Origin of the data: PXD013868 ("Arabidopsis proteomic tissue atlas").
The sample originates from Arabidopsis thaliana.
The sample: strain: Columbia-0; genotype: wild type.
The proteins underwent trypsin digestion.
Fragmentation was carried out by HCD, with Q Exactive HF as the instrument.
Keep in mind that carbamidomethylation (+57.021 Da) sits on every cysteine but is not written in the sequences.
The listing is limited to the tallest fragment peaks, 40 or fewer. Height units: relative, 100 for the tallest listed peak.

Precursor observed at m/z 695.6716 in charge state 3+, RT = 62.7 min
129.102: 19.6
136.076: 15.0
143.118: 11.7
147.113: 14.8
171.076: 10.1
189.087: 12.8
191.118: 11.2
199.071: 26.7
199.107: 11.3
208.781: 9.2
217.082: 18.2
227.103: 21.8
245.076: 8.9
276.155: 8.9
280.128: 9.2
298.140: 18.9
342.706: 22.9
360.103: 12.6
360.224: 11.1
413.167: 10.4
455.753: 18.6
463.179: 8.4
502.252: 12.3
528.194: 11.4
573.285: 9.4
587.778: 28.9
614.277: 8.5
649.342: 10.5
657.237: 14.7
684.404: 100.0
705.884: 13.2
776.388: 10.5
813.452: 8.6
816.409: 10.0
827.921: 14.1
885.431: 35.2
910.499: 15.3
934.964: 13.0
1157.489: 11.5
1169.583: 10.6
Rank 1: ESVDDELKDSGPEPNLNVK, 0.99
Mods: none; Calculated monoisotopic mass: 2083.9910 Da; Share of listed intensity explained: 75%; Bond coverage: 11 of 18; Precursor neutral mass: 2083.993 Da; Order not fixed by the main ion series: E1-S2, D5-E6, D9-G11, P14-L16, N17-V18
Marked peaks:
129.102: 19.6 y1-H2O
136.076: 15.0 unknown
143.118: 11.7 unknown
147.113: 14.8 y1
171.076: 10.1 unknown
189.087: 12.8 a2
191.118: 11.2 unknown
199.071: 26.7 b2-H2O
199.107: 11.3 internal PE-CO
208.781: 9.2 unknown
217.082: 18.2 b2
227.103: 21.8 internal PE
245.076: 8.9 internal DE
276.155: 8.9 unknown
280.128: 9.2 unknown
298.140: 18.9 b3-H2O
342.706: 22.9 y6^2
360.103: 12.6 internal DDE
360.224: 11.1 y3
413.167: 10.4 b4-H2O
455.753: 18.6 y8^2
463.179: 8.4 unknown
502.252: 12.3 unknown
528.194: 11.4 b5-H2O
573.285: 9.4 unknown
587.778: 28.9 unknown
614.277: 8.5 unknown
649.342: 10.5 y12^2
657.237: 14.7 b6-H2O
684.404: 100.0 y6
705.884: 13.2 y13^2
776.388: 10.5 unknown
813.452: 8.6 y7
816.409: 10.0 unknown
827.921: 14.1 y15^2
885.431: 35.2 y16^2
910.499: 15.3 y8
934.964: 13.0 y17^2
1157.489: 11.5 b11-H2O
1169.583: 10.6 y11